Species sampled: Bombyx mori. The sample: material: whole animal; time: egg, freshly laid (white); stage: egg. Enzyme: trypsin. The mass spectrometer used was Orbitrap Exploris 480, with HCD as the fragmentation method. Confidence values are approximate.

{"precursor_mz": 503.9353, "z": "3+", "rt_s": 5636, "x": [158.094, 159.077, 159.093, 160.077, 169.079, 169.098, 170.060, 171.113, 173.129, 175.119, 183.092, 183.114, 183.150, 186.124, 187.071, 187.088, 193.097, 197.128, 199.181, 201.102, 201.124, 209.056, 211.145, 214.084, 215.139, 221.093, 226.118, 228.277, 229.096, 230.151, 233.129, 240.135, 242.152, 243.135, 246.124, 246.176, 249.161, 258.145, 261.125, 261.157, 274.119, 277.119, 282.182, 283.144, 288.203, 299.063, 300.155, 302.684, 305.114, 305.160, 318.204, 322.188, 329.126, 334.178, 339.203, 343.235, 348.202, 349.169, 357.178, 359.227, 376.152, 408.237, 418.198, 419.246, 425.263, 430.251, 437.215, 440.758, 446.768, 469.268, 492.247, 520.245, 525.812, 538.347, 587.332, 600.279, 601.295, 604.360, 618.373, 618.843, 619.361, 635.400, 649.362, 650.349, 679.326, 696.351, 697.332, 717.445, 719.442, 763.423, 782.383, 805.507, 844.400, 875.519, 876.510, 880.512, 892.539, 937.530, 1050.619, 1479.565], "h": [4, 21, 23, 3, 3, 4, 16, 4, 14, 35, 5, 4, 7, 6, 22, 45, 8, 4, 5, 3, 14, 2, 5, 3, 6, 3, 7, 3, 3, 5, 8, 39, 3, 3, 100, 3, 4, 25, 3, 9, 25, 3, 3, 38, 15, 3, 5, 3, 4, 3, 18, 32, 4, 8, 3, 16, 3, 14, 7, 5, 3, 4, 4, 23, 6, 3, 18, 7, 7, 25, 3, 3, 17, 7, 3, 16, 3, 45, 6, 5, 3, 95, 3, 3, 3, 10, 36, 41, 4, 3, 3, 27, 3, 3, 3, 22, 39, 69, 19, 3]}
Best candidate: SWGELGYIK(+57.02)MIR
Match probability: 0.90
Not ruled out: none found
PTMs: carbamidomethylation on K9; Molecular formula: C69H108N18O18S; Cleavages seen: 9 of 11; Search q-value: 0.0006; Residues the ladder does not order: S1-W2, G3-E4
Peak identities: 158.094 is y1-NH3 | 159.093 is imm W | 175.119 is y1 | 246.124 is a2 | 274.119 is b2 | 288.203 is y2 | 300.155 is int GEL | 302.684 is y4^2 | 334.178 is int LGY | 357.178 is int GELG | 359.227 is y5^2 | 419.246 is y3 | 430.251 is int IK(+57.02)M | 440.758 is y6^2 | 469.268 is y7^2 | 525.812 is y8^2 | 587.332 is y4-NH3 | 604.360 is y4 | 618.843 is y10^2 | 717.445 is y5 | 880.512 is y6 | 937.530 is y7 | 1050.619 is y8